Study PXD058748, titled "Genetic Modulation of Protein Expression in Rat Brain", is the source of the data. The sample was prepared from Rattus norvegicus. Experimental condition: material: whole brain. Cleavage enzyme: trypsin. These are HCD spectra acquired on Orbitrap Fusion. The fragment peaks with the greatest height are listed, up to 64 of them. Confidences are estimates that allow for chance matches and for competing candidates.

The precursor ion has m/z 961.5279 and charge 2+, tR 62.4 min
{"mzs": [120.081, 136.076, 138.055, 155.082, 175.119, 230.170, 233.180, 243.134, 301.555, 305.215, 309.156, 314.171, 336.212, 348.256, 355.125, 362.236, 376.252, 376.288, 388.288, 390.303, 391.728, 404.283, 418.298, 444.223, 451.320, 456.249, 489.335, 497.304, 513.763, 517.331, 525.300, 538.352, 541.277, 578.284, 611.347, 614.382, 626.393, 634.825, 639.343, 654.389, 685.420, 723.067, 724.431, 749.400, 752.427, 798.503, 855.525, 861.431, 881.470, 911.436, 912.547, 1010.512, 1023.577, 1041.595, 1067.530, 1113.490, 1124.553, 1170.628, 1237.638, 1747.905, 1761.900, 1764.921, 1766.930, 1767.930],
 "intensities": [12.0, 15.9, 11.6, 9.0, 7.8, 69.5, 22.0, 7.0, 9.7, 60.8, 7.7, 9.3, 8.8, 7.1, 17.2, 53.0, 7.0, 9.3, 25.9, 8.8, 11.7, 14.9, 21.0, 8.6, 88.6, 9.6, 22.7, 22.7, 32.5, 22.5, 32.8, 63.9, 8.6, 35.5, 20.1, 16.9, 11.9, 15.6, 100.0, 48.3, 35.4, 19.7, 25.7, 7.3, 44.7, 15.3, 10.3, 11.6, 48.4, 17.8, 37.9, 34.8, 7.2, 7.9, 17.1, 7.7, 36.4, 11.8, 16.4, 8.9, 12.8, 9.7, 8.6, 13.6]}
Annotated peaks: 451.320 is y1 +K(+304.21) | 538.352 is y2 +S | 685.420 is y3 +F | 798.503 is y4 +L | 855.525 is y5 +G | 912.547 is y6 +G | 1041.595 is y7 +E | 1170.628 is y8 +E | 362.236 is b1 +(+304.21)-G | 525.300 is b2 +Y | 639.343 is b3 +N | 752.427 is b4 +I | 881.470 is b5 +E | 1010.512 is b6 +E | 1067.530 is b7 +G | 1124.553 is b8 +G | 1237.638 is b9 +L | 1023.577 is y7-H2O | 497.304 is a2 | 611.347 is a3 | 724.431 is a4 | 243.134 is internal IE | 120.081 is imm(F) | 136.076 is imm(Y) | 305.215 is cleaved tag
Sequence: (+304.21)-GYNIEEGGLFSK(+304.21)
Confidence: 99%
Intensity explained: 57%
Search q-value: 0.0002
Stretches of unproven order: none